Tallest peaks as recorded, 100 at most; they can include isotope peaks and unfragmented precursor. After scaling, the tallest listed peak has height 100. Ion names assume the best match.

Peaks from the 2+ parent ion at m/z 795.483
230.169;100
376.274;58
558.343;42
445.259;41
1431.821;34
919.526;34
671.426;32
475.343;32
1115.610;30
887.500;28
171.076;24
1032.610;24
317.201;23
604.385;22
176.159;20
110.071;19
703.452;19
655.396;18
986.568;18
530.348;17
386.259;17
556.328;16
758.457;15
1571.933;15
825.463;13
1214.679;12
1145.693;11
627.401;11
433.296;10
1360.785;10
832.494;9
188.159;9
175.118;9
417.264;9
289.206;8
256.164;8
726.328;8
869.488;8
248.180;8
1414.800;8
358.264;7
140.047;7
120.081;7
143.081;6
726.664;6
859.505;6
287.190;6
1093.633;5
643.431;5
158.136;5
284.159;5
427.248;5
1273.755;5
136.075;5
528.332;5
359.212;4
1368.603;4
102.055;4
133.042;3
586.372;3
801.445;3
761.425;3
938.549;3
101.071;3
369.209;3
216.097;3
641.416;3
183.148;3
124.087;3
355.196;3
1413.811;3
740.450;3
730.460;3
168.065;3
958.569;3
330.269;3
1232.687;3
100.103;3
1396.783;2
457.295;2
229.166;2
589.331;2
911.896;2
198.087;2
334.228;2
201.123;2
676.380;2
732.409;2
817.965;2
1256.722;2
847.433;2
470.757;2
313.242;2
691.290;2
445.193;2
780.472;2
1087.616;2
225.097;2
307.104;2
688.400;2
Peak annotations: y1 +K(tmt) at 376.274, y2 +V at 475.343, y3 +E at 604.385, y4 +V at 703.452, y5 +E at 832.494, y6 +S at 919.526, y7 +L at 1032.610, y8 +L at 1145.693, y9 +Q at 1273.755, b1 +(tmt)-S at 317.201, b2 +Q at 445.259, b3 +L at 558.343, b4 +L at 671.426, b5 +S at 758.457, b6 +E at 887.500, b7 +V at 986.568, b8 +E at 1115.610, b9 +V at 1214.679, y1-H2O at 358.264, y3-H2O at 586.372, y9-NH3 at 1256.722, b2-H2O at 427.248, b5-H2O at 740.450, b6-H2O at 869.488, a1 at 289.206, a2 at 417.264, a3 at 530.348, a4 at 643.431, a5 at 730.460, a6 at 859.505, a7 at 958.569, a8 at 1087.616, int LS at 201.123, int SEVE at 445.193, immonium Q at 101.071, immonium E at 102.055, cleaved tag at 230.169
Candidate: (tmt)-SQLLSEVEVK(tmt) - high
Modified residues: a TMT 6/10/11-plex tag on the N-terminus and a TMT 6/10/11-plex tag on K10; Monoisotopic mass: 1588.9442 Da; Cleavages seen: 9 of 9; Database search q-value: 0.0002

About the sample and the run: The material is from Nematostella vectensis. Recorded for this sample: material: decellularized mesoglea (extracellular matrix). Proteolysis: trypsin. The instrument in this experiment was Q Exactive.